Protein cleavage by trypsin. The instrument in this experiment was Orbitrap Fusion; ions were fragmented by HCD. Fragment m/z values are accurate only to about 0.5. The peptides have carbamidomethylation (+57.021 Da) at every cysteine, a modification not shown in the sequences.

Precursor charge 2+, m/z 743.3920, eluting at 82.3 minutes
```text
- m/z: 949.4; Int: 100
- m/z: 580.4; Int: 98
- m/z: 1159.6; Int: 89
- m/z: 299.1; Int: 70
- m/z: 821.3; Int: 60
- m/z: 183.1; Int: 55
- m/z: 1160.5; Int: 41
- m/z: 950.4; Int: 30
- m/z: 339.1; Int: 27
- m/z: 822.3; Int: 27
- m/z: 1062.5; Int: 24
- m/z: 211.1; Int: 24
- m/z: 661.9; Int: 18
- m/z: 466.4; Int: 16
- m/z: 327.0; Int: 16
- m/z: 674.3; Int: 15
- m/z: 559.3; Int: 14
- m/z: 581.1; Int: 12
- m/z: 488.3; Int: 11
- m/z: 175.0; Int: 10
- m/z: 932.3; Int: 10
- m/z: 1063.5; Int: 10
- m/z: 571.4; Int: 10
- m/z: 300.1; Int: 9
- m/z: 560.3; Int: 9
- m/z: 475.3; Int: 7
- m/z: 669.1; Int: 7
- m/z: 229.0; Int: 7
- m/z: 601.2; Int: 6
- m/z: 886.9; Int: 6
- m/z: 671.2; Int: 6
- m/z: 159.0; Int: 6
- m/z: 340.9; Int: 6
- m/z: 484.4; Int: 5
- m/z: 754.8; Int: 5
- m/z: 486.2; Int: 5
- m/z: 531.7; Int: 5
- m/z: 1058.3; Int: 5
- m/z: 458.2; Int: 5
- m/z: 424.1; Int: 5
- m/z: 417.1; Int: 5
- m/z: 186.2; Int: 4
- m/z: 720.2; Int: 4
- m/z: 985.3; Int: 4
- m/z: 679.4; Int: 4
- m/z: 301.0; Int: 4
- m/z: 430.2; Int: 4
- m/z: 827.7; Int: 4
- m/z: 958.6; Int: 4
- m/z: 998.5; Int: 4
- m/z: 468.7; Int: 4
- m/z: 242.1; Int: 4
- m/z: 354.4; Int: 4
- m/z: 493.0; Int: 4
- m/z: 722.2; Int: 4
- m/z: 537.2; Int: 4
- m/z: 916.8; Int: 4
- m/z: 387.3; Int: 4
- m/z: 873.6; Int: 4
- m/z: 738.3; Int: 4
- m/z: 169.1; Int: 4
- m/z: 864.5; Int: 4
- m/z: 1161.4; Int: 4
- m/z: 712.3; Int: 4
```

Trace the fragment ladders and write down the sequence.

The precursor is at m/z 743.3920, its charge is 2+, and its neutral mass is 1484.769 Da.

y ladder, read from the C-terminal end, beginning with water plus a proton (19.018):
y1 175.0: +156.0 = R
y3 387.3: +212.3 = a gap consistent with D + P, or L/I + V
y4 488.3: +101.0 = T
y5 559.3: +71.0 = A
y6 674.3: +115.0 = D
y7 821.3: +147.0 = F
y8 949.4: +128.1 = K/Q
y9 1062.5: +113.1 = L/I
y10 1159.6: +97.1 = P
Between the last y ion and the whole peptide (MH+): 326.2 = possibly Y + Y

b series, N-terminal residue first, counted from a proton (1.007):
b2 327.0: +326.0 = possibly Y + Y
b3 424.1: +97.1 = P
b4 537.2: +113.1 = L/I
b ion 998.5: +461.3 = an unassigned stretch

From these steps alone: (326.0 Da)PL(K/Q)FDAT(212.3 Da)R. L = Leu or Ile.

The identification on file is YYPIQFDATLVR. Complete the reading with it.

- YY: calculated 326.127, observed 326.0
- LV: calculated 212.152, observed 212.3
The whole peptide comes to 1484.766 Da, against 1484.769 measured.

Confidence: 99%
Fragment matches: 175.0 = y1; 299.1 = a2; 327.0 = b2; 387.3 = y3; 424.1 = b3; 466.4 = y8-18^2+; 475.3 = y8^2+; 488.3 = y4; 531.7 = y9^2+; 537.2 = b4; 559.3 = y5; 571.4 = y10-18^2+; 580.4 = y10^2+; 661.9 = y11^2+; 674.3 = y6; 821.3 = y7; 822.3 = y7 13C; 932.3 = y8-17; 949.4 = y8; 950.4 = y8 13C; 998.5 = b8; 1062.5 = y9; 1063.5 = y9 13C; 1159.6 = y10; 1160.5 = y10 13C